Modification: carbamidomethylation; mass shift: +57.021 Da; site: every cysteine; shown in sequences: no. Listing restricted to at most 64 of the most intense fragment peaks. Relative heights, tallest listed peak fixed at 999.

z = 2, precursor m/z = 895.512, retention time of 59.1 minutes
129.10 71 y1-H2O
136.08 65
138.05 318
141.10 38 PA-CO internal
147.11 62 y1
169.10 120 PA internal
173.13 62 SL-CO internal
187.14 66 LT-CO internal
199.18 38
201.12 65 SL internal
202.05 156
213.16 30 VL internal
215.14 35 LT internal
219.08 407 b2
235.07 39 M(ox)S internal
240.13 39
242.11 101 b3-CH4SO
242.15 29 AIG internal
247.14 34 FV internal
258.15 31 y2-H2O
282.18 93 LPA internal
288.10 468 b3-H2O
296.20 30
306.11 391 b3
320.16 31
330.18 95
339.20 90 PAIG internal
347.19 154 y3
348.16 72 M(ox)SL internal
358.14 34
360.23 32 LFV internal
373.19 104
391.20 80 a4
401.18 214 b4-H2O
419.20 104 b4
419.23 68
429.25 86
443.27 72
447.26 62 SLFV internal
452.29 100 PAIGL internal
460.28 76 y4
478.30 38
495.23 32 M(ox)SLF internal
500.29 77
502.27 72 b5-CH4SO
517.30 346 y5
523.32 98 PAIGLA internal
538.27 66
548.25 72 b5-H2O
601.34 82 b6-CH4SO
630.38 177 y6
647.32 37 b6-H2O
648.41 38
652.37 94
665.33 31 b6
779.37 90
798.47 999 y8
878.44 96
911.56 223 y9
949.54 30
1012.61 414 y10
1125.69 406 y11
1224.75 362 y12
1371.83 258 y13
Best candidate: AM(ox)SLFVLTLPAIGLAEK 99%
Molecular formula: C83H140N18O23S; Backbone bonds with an ion: 13 of 16; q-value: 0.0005; From protein: Mn-containing catalase (COPRO5265_1356, B5Y5X8); Location: 55-71; Taxon: Coprothermobacter proteolyticus; Observed mass: 1789.009 Da

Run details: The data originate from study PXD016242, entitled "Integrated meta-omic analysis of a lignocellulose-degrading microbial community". Recorded for this sample: organism: SEM1b microbial consortium (Ruminiclostridium thermocellum, Coprothermobacter proteolyticus, Methanothermobacter thermautotrophicus and others); material: cells from culture; medium: spruce cellulose medium; time: 13 h. Digestion enzyme: trypsin. How were the spectra acquired? On Q Exactive, using HCD.